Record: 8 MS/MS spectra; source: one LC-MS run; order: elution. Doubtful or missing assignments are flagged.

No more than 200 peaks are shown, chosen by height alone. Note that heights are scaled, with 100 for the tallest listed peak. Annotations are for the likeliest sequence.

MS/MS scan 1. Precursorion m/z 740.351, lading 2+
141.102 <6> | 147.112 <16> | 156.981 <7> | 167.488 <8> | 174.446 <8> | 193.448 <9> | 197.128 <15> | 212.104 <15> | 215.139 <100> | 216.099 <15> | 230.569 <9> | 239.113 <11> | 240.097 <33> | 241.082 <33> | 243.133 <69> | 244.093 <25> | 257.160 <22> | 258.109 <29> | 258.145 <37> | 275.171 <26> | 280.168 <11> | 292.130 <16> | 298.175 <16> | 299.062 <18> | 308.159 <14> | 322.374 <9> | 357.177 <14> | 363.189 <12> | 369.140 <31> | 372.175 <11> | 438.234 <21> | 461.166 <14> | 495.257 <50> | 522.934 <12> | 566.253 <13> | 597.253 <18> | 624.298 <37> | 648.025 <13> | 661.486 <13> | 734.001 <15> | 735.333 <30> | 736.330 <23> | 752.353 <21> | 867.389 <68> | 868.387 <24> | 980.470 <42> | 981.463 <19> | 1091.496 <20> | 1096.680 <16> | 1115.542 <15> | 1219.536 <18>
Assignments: 147.112: y1 | 215.139: a2 | 216.099: DQ-CO internal | 240.097: EQ-H2O internal | 243.133: b2 | 244.093: DQ internal | 257.160: y2-H2O | 258.109: EQ internal | 258.145: y2-NH3 | 275.171: y2 | 292.130: YQ internal | 357.177: QLD internal | 372.175: b3 | 438.234: y3 | 495.257: y4 | 624.298: y5 | 735.333: y6-NH3 | 736.330: y6-NH3 iso1 | 752.353: y6 | 867.389: y7 | 868.387: y7 iso1 | 980.470: y8 | 1091.496: y9-NH3
Peptide call: LEEQLDQEGYQK
Probability: 99%
Other candidates: none found
Elemental formula: C63H98N16O25; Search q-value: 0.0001

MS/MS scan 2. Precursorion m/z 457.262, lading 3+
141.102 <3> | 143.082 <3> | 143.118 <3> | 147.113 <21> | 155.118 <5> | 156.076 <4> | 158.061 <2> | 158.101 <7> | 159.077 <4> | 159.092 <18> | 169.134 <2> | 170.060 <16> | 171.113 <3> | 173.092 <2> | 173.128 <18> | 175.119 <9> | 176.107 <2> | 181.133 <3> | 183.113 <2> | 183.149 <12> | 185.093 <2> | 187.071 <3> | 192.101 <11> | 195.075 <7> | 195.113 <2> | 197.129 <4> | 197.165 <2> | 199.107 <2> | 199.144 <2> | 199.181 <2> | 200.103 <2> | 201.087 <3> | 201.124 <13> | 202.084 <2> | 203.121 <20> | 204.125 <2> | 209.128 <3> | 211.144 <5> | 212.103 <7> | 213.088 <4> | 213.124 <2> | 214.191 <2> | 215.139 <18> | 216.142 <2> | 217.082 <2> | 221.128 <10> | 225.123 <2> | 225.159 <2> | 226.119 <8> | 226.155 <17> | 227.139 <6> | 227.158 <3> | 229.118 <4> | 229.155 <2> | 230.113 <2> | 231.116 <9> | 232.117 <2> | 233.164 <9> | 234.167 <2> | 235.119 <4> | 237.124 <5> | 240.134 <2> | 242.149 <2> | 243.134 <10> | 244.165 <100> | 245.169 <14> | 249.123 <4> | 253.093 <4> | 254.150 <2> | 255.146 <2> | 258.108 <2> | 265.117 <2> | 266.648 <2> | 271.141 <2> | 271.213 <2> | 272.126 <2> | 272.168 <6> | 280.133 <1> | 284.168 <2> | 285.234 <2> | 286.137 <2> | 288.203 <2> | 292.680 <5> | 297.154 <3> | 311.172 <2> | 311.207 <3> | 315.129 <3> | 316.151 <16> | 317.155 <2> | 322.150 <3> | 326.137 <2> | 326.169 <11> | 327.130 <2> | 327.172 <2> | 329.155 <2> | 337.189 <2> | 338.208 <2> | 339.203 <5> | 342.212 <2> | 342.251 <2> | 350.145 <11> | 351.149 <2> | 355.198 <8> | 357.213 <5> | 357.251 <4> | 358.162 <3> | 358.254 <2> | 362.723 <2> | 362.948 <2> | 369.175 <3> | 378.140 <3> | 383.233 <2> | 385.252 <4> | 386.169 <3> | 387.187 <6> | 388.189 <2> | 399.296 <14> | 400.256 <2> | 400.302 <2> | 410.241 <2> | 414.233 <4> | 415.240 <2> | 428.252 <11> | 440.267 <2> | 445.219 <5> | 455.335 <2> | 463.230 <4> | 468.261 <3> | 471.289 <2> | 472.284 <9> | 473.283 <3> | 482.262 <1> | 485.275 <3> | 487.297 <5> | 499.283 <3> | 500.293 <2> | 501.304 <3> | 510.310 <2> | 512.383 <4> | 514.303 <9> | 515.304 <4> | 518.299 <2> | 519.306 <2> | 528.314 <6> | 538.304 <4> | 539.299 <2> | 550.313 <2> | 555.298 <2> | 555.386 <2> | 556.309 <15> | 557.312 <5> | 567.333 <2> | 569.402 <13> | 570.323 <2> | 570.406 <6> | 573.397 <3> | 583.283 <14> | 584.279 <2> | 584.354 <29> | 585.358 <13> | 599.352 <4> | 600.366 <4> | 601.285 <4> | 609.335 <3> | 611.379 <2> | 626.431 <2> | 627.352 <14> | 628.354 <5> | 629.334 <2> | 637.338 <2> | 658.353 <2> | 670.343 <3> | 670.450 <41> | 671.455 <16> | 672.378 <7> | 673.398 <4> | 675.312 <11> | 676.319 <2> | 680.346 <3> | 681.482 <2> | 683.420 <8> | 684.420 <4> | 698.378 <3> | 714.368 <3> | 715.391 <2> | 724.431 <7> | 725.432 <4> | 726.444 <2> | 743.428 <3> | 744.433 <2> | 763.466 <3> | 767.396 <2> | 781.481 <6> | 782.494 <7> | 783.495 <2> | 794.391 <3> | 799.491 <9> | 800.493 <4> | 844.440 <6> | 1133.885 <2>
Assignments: 147.113: y1 | 200.103: AAG internal | 212.103: AAS-H2O internal | 214.191: a2 | 225.159: b2-NH3 | 226.155: y2-H2O | 227.139: y2-NH3 | 227.158: y2-H2O iso1 | 230.113: AAS internal | 244.165: y2 | 245.169: y2 iso1 | 258.108: DAA internal | 271.141: AAGA internal | 315.129: DAAG internal | 316.151: SLD internal | 317.155: SLD internal iso1 | 326.169: DIP internal | 327.172: DIP internal iso1 | 339.203: b3-H2O | 357.213: b3 | 357.251: y3 | 387.187: ASLD internal | 388.189: ASLD internal iso1 | 400.256: a4 | 410.241: b4-H2O | 428.252: b4 | 471.289: a5 | 472.284: y4 | 473.283: y4 iso1 | 482.262: b5-NH3 | 499.283: b5 | 528.314: a6 | 538.304: b6-H2O | 555.298: b12-NH3++ | 556.309: b6 | 557.312: b6 iso1 | 599.352: a7 | 609.335: b7-H2O | 627.352: b7 | 628.354: b7 iso1 | 698.378: b8 | 743.428: y7 | 744.433: y7 iso1 | 767.396: b9-H2O
Peptide call: KLDAAGAASLDIPK
Probability: 99%
Other candidates: none found
Elemental formula: C60H104N16O20; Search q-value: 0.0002

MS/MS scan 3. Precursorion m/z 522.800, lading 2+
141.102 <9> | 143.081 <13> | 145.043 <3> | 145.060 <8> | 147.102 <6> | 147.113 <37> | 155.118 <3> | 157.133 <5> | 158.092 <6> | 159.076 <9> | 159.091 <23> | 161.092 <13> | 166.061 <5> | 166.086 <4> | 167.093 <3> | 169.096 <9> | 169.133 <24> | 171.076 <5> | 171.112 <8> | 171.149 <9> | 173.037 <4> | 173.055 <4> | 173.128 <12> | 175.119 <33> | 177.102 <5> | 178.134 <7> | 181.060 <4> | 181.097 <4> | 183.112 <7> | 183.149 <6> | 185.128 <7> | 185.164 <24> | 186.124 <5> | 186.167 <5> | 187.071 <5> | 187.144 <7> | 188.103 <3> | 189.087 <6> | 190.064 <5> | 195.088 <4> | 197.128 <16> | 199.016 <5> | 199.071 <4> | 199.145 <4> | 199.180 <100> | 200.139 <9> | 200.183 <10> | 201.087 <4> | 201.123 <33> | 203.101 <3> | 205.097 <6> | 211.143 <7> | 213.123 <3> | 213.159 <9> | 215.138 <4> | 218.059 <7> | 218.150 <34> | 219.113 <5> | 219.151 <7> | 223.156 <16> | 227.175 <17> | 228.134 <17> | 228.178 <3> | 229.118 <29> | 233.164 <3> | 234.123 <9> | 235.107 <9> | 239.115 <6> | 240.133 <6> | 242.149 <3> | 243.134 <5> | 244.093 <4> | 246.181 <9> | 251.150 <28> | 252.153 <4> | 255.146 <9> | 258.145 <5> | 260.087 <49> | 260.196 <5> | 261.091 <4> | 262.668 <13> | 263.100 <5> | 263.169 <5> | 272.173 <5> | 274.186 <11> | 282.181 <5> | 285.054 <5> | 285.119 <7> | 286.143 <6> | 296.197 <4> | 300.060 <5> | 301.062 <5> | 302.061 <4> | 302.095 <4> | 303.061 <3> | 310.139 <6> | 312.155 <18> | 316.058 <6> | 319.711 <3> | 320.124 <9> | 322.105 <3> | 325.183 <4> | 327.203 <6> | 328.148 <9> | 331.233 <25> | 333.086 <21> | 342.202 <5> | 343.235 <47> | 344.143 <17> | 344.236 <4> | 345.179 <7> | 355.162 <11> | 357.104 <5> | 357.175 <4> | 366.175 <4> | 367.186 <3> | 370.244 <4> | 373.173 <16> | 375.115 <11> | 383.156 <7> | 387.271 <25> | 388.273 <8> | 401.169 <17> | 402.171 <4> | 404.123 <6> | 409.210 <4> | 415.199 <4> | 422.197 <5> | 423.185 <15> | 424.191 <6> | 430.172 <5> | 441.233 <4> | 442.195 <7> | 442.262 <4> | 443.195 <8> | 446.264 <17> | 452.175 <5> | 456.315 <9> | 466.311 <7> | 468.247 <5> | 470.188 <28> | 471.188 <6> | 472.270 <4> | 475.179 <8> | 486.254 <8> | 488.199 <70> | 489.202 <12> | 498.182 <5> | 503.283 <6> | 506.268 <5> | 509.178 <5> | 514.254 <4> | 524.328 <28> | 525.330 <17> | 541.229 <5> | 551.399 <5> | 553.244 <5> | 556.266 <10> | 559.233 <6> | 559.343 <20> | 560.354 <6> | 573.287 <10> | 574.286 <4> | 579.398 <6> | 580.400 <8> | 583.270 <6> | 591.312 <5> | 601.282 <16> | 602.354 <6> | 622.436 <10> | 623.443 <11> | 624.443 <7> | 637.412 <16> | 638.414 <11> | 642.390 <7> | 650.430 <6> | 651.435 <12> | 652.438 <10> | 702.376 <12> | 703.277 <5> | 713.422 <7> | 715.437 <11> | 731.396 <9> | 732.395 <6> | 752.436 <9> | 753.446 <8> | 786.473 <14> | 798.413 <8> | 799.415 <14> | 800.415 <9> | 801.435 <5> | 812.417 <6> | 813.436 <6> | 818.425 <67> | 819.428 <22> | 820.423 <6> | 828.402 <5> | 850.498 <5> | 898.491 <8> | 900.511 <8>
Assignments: 147.113: y1 | 199.180: a2 | 200.139: y2-H2O | 200.183: a2 iso1 | 201.123: y2-NH3 | 218.150: y2 | 219.151: y2 iso1 | 227.175: b2 | 228.178: b2 iso1 | 240.133: LSG-H2O internal | 258.145: LSG internal | 260.087: SGD internal | 261.091: SGD internal iso1 | 296.197: b3-H2O | 331.233: y3 | 342.202: LDI internal | 344.143: DLD internal | 373.173: LSGD internal | 401.169: GDLD internal | 402.171: GDLD internal iso1 | 446.264: y4 | 468.247: b5-H2O | 486.254: b5 | 559.343: y5 | 731.396: y7 | 732.395: y7 iso1 | 818.425: y8 | 819.428: y8 iso1 | 898.491: b9
Peptide call: LLSGDLDIAK
Probability: 95%
Other candidates: none found
Elemental formula: C46H81N11O16; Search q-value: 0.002
Probably co-isolated: STNGDTHLGGEDFDIHLVR/4 at m/z 521.50, with 175.119: y1 | 189.087: b2 | 274.186: y2 | 387.271: y3 | 475.179: b5 | 524.328: y4 | 637.412: y5 | 752.436: y6

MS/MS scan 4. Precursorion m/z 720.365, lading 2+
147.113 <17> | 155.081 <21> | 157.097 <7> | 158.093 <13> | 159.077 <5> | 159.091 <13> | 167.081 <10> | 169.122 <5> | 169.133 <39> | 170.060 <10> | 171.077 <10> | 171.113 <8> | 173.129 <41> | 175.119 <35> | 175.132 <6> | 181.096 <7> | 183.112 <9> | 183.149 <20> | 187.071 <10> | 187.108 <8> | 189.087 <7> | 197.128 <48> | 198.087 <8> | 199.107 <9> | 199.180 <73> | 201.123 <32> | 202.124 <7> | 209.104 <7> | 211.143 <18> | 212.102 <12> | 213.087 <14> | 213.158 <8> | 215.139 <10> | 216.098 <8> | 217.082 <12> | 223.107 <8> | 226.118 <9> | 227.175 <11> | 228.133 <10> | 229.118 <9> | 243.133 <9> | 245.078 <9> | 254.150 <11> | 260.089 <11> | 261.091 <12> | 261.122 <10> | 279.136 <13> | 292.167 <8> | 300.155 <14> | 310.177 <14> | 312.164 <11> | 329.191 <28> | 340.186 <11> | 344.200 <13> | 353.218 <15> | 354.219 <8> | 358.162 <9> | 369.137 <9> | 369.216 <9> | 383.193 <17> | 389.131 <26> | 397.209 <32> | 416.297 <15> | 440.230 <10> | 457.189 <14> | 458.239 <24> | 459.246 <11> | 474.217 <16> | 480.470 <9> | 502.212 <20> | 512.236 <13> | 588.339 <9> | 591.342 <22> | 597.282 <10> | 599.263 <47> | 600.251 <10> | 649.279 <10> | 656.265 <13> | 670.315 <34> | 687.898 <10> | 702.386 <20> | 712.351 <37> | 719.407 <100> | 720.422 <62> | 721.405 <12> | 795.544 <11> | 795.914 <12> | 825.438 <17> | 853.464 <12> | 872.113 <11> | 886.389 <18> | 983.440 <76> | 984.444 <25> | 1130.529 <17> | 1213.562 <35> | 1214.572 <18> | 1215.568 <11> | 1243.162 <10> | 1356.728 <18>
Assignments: 158.093: y1-NH3 | 175.119: y1 | 183.149: a2 | 211.143: b2 | 312.164: y3-NH3 | 329.191: y3 | 440.230: y4-H2O | 458.239: y4 | 459.246: y4 iso1 | 670.315: y6 | 886.389: y8 | 983.440: y9 | 984.444: y9 iso1
Peptide call: IPVFPSEPDEPGR
Probability: 90%
Other candidates: none found
Elemental formula: C65H98N16O21; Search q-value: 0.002

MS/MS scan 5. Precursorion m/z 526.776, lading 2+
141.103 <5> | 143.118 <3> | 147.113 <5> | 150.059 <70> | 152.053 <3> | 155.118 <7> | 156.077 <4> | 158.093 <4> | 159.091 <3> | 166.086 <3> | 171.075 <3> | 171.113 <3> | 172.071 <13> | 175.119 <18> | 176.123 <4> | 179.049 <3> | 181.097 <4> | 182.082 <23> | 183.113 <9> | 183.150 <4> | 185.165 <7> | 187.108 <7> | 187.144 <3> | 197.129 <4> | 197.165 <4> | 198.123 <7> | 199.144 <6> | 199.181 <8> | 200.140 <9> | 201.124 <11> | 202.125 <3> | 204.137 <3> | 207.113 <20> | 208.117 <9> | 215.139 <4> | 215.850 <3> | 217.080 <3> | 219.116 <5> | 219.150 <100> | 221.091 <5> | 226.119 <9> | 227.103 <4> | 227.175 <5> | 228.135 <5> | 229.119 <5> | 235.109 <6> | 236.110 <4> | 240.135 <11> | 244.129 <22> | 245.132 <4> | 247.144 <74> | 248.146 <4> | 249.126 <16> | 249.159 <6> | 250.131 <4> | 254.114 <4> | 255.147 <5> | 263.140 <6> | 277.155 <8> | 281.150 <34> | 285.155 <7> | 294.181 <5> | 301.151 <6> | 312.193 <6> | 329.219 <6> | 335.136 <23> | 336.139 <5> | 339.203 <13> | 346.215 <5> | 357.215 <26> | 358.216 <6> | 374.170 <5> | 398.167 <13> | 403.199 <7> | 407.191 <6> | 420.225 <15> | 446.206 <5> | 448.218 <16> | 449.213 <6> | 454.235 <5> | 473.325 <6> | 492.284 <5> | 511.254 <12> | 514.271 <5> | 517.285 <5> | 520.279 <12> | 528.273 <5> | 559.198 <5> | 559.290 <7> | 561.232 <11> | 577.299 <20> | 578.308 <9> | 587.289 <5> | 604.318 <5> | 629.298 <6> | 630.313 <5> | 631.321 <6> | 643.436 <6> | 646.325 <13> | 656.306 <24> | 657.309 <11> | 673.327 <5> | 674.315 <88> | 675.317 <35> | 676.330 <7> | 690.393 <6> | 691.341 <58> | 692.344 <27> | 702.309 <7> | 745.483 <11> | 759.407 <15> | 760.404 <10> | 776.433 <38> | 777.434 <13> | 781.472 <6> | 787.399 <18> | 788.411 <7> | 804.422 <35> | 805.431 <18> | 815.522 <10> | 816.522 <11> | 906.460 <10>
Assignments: none
Peptide call: unidentified

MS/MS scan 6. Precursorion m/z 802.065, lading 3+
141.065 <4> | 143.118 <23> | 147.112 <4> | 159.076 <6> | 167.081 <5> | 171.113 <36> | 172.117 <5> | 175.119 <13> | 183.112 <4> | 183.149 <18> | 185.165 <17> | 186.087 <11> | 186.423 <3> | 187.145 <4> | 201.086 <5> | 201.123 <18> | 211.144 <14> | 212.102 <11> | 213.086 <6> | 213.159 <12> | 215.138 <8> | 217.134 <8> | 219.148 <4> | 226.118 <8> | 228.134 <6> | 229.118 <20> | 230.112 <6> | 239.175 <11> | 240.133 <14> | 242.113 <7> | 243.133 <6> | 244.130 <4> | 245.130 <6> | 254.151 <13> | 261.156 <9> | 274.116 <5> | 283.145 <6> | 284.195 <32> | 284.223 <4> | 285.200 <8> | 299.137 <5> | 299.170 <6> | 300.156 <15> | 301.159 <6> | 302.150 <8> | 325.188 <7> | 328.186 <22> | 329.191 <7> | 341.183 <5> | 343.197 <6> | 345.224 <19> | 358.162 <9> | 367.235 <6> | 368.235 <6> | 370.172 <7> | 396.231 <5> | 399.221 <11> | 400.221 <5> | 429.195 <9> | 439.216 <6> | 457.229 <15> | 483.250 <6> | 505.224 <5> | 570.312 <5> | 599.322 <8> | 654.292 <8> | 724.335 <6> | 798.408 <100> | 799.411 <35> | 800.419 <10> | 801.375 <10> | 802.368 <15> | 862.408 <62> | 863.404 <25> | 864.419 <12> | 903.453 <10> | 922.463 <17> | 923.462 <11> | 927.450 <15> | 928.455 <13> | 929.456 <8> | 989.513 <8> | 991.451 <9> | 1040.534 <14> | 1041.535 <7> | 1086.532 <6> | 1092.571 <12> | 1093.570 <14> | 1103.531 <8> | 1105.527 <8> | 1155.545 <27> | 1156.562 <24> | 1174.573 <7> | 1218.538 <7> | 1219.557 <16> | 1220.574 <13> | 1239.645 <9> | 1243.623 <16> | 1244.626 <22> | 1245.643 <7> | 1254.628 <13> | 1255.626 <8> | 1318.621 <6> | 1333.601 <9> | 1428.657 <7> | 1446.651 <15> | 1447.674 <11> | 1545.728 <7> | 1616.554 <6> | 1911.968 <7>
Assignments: 141.065: b2-H2O | 147.112: y1 | 159.076: b2 | 212.102: b3-H2O | 230.112: b3 | 244.130: y2-NH3 | 261.156: y2 | 370.172: b5-H2O | 483.250: b6-H2O | 903.453: y7 | 1103.531: y9 | 1218.538: y10 | 1333.601: y11 | 1428.657: y12-H2O | 1446.651: y12 | 1545.728: y13
Peptide call: ASAGTLVTGTVLDDAERDELENK
Probability: 90%
Other candidates: none found
Elemental formula: C99H166N28O41; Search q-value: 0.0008

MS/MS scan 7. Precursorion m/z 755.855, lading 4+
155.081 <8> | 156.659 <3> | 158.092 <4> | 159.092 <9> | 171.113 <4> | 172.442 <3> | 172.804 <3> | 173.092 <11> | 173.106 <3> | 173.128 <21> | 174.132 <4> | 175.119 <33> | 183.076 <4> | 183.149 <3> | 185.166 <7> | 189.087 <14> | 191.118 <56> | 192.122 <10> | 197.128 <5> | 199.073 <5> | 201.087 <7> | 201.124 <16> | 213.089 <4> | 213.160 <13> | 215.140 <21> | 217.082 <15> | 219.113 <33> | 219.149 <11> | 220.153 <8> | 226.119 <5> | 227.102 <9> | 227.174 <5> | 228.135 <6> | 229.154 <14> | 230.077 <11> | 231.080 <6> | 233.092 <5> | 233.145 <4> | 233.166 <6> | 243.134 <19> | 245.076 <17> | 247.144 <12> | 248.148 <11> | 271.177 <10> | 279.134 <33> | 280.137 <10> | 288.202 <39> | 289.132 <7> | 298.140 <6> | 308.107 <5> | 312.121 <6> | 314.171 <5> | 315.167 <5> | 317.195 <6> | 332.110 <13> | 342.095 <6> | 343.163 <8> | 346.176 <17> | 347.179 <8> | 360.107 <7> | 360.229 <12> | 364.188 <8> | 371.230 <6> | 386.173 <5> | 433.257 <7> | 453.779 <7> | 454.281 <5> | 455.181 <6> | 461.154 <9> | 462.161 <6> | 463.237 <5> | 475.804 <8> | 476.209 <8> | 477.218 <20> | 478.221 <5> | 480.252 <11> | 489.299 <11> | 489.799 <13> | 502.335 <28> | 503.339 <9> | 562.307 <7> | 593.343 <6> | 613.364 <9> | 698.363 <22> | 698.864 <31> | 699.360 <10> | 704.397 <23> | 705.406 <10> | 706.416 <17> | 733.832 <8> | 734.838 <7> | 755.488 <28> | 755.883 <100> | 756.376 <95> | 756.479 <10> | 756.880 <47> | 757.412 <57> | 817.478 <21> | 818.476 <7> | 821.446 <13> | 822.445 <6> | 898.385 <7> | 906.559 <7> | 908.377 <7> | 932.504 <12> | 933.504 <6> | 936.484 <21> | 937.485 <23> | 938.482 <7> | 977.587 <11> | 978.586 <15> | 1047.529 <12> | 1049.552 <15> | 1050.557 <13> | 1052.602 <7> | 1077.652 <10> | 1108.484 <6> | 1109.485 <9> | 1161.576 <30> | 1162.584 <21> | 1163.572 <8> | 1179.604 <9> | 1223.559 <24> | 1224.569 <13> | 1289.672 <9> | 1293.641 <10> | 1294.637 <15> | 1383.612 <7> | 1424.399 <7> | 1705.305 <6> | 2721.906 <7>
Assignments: 158.092: y1-NH3 | 175.119: y1 | 191.118: a2 | 192.122: a2 iso1 | 219.113: b2 | 271.177: y2-NH3 | 288.202: y2 | 314.171: LEA internal | 371.230: KLE internal | 502.335: y4 | 503.339: y4 iso1 | 704.397: y6 | 705.406: y6 iso1 | 817.478: y7 | 818.476: y7 iso1 | 932.504: y8 | 933.504: y8 iso1 | 1047.529: y9 | 1161.576: y10 | 1162.584: y10 iso1 | 1289.672: y11
Peptide call: AFLEAEDDFC[Carbamidomethyl]KLEYKNDDLSDLTIR
Probability: 90%
Other candidates: none found
Elemental formula: C132H202N32O47S; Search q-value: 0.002

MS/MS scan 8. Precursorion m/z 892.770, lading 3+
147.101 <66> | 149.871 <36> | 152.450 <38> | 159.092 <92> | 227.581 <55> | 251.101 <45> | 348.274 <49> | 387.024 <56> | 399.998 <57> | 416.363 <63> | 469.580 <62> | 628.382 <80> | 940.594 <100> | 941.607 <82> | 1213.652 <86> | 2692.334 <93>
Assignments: 159.092: Imm-W | 251.101: a2 | 628.382: y6 | 940.594: y9
Peptide call: DYWGYTFEDSMDLIAKLPTIAAR
Probability: 60%
Other candidates: none found

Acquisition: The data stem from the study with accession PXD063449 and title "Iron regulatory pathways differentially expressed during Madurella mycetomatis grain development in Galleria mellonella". The sample comes from Madurella mycetomatis. Madurella mycetomatis grain formation was studied in a Galleria mellonella larval infection model by transcriptomics. Digest: trypsin. Fragmentation was carried out by HCD, with Q Exactive as the instrument.